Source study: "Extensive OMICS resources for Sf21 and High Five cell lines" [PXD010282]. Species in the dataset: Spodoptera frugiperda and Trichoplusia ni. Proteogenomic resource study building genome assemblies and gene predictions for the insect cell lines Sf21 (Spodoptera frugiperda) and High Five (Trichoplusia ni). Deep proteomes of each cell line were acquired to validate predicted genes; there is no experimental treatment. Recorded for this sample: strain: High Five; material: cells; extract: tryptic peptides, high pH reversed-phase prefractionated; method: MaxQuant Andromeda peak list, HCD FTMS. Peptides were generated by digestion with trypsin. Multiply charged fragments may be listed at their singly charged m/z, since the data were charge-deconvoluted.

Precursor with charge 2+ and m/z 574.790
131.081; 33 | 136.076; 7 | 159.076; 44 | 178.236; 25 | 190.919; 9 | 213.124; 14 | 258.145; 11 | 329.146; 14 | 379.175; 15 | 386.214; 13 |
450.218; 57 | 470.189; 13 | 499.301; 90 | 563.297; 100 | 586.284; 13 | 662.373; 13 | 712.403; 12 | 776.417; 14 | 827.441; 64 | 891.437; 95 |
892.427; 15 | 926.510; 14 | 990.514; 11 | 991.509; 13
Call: SAVDNVIAGM[+15.9949]R (0.99)
Formula: C46H81N15O17S | Monoisotopic mass: 1147.5656 Da | Intensity explained: 89% | Bond coverage: 8 of 10 | From protein: Glycogen debranching enzyme (LOC113495376, A0A7E5VNL0) | Measured neutral mass: 1147.565 Da | Order taken from the database: S1-A2, M10-R11
Fragment assignments: 379.175 y3+ | 450.218 y4+ | 563.297 y5+ | 662.373 y6+ | 776.417 y7+ | 891.437 y8+ | 990.514 y9+ | 159.076 b2+ | 258.145 b3+ | 586.284 b6+ | 827.441 b9+ | 386.214 y4-CH4SO+ | 499.301 y5-CH4SO+ | 926.510 y9-CH4SO+ | 470.189 b5-NH3+ | 131.081 a2+ | 329.146 internal VDN | 991.509 y9+ isotope